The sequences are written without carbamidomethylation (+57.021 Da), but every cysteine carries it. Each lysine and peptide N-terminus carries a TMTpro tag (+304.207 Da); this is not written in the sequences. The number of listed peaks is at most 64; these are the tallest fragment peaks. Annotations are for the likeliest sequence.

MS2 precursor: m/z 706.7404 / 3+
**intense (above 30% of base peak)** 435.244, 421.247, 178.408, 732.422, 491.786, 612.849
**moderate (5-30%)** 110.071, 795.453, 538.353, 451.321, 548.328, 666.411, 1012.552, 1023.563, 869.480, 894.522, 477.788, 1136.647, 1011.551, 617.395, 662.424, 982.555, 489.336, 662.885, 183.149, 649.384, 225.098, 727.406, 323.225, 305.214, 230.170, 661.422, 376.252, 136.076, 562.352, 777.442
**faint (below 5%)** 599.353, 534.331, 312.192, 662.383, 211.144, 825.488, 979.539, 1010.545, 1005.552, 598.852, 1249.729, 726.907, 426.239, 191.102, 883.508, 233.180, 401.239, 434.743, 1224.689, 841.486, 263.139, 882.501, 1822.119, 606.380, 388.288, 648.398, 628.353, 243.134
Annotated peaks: y(1) +K = 451.321; y(2) +S = 538.353; y(3) +Q = 666.411; y(4) +E = 795.453; y(5) +V = 894.522; y(6) +E = 1023.563; y(7) +L = 1136.647; y(8) +L = 1249.729; b(1) +A = 376.252; b(2) +I = 489.336; b(3) +Q = 617.395; b(4) +D = 732.422; b(5) +H = 869.480; b(5)^2+ = 435.244; b(6)^2+ +L = 491.786; b(7)^2+ +L = 548.328; b(8) +E = 1224.689; b(8)^2+ = 612.849; b(9)^2+ +V = 662.383; b(10)^2+ +E = 726.907; y(3)-H2O = 648.398; y(3)-NH3 = 649.384; y(4)-H2O = 777.442; y(6)-H2O = 1005.552; b(5)-H2O^2+ = 426.239; a(5) = 841.486; internal LE = 243.134; imm(H) = 110.071; cleaved tag = 305.214
Top candidate: AIQDHLLEVEQSK (0.99)
Modified residues: only the fixed ones
Formula: C81[13C]14H158N20[15N]4O29
Calculated mass: 2117.1978 Da
Intensity explained: 64%
Bond coverage: 12 of 12
Source protein: Nucleoprotein TPR (TPR, P12270)
Protein's organism: Homo sapiens
Precursor neutral mass: 2117.199 Da
Order taken from the database: none

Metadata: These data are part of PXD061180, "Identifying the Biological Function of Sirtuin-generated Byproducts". Derived from Homo sapiens. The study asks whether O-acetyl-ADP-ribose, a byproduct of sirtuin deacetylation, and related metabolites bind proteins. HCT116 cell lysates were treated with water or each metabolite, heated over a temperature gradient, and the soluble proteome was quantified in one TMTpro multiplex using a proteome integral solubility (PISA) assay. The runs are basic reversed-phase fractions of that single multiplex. Recorded for this sample: strain: HCT116; material: cell lysate; extract: soluble fraction after 48-58 °C heat gradient; multiplexed treatments: water control, O-acetyl-ADP-ribose, ADP-ribose, nicotinamide, NAD, AMP (1 mM each). Digestion protease: trypsin. Mass spectrometer Orbitrap Fusion Lumos, fragmentation HCD.